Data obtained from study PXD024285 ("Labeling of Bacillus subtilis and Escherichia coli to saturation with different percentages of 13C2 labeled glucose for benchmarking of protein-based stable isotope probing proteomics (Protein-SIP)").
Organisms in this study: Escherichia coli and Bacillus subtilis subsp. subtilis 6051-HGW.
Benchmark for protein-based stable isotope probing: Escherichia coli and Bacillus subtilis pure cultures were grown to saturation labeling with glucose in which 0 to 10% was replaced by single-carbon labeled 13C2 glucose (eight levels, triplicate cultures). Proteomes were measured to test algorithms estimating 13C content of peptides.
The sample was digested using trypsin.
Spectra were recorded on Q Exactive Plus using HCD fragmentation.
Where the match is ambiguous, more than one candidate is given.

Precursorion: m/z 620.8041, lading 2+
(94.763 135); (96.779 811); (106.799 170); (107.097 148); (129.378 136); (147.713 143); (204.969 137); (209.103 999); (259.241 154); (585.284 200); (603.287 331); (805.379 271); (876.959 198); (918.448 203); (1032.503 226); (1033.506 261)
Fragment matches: 805.379: y7, 918.448: y8, 1032.503: y9, 585.284: y10^2, 209.103: b2, 1033.506: y9 M+1
Proposed peptide: AHNISNEQATR (highly likely, 90%)
Chemical formula: C49H81N19O19 | Theoretical neutral mass: 1239.5956 Da | Mass error: -1.6 ppm | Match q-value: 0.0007 | Protein match: Protein TraG (traG, P33790) | Measured neutral mass: 1239.594 Da | Order taken from the database: S5-R11